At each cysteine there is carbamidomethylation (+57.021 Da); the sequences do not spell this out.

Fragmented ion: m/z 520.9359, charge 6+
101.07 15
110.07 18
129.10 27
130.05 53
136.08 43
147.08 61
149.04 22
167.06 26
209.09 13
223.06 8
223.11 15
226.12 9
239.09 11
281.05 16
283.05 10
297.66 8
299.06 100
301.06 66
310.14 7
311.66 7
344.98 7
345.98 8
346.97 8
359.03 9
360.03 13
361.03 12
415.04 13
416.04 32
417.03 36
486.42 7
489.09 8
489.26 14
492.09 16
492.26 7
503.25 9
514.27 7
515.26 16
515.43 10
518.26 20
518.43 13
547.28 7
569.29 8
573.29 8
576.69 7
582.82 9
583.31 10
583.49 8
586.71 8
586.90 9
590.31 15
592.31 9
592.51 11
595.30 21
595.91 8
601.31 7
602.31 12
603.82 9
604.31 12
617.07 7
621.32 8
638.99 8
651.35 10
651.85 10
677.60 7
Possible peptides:
  NKNQHQTKNLNQDQQHGRKANKISYQ | 0.90
Modifications: none
Monoisotopic mass: 3119.5721 Da
Precursor error: -0.1 ppm
Explained intensity: 29%
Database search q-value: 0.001
From protein: Semenogelin-1 (SEMG1, P04279)
Location: 264-289
Species: Homo sapiens
Measured neutral mass: 3119.572 Da
Peak assignments: 101.07 (immonium Q), 110.07 (immonium H), 130.05 (y1-NH3), 136.08 (immonium Y), 147.08 (y1), 226.12 (b2-NH3), 310.14 (y2), 311.66 (b5^2), 547.28 (b9^2), 582.82 (y10^2), 595.30 (b10-NH3^2), 603.82 (b10^2), 621.32 (y5-NH3), 638.99 (y16^3), 651.35 (y11^2), 651.85 (y11^2 isotope)

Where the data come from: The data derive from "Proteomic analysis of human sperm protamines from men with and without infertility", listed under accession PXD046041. The specimen is from Homo sapiens. Sample details: material: sperm; extract: acid-extracted protamines, gel bands of protamine 1 and 2. Proteins were subjected to digestion with chymotrypsin. Instrument of acquisition: Orbitrap Fusion Lumos.